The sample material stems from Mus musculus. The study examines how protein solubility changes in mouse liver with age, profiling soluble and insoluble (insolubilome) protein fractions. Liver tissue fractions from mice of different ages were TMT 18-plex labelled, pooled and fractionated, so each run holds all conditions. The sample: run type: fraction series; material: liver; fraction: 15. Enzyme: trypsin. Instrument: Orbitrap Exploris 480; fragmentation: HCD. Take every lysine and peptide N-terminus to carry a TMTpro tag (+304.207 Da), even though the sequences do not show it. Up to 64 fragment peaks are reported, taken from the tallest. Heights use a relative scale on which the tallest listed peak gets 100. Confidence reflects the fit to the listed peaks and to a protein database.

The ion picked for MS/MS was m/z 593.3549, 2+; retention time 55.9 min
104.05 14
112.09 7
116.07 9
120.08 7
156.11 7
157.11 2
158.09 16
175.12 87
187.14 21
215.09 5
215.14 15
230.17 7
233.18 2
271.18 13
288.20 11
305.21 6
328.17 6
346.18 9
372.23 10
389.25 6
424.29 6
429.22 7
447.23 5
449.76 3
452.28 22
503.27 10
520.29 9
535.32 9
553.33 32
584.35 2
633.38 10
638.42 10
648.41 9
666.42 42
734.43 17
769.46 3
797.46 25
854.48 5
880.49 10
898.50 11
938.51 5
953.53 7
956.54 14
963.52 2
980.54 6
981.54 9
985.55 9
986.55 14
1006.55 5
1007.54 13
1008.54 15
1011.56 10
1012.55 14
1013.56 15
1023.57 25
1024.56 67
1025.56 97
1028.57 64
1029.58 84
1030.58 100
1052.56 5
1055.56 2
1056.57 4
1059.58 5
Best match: FTLMTLR (high)
Matched intensity: 39%
Observed mass: 1184.695 Da
Peak identities:
104.05 14 M immonium
112.09 7 R-NH3 immonium
116.07 9 none
120.08 7 F immonium
156.11 7 none
157.11 2 y1-H2O
158.09 16 y1-NH3
175.12 87 y1
187.14 21 none
215.09 5 none
215.14 15 none
230.17 7 none
233.18 2 none
271.18 13 y2-NH3
288.20 11 y2
305.21 6 whole tag
328.17 6 int(TLM-H2O)
346.18 9 int(TLM)
372.23 10 y3-NH3
389.25 6 y3
424.29 6 a1
429.22 7 none
447.23 5 int(TLMT)
449.76 3 none
452.28 22 b1
503.27 10 y4-NH3
520.29 9 y4
535.32 9 b2-H2O
553.33 32 b2
584.35 2 parent-H2O++
633.38 10 y5
638.42 10 a3
648.41 9 b3-H2O
666.42 42 b3
734.43 17 y6
769.46 3 a4
797.46 25 b4
854.48 5 none
880.49 10 b5-H2O
898.50 11 b5
938.51 5 none
953.53 7 none
956.54 14 none
963.52 2 none
980.54 6 none
981.54 9 none
985.55 9 none
986.55 14 none
1006.55 5 none
1007.54 13 none
1008.54 15 none
1011.56 10 none
1012.55 14 none
1013.56 15 none
1023.57 25 none
1024.56 67 none
1025.56 97 none
1028.57 64 none
1029.58 84 none
1030.58 100 none
1052.56 5 none
1055.56 2 none
1056.57 4 none
1059.58 5 none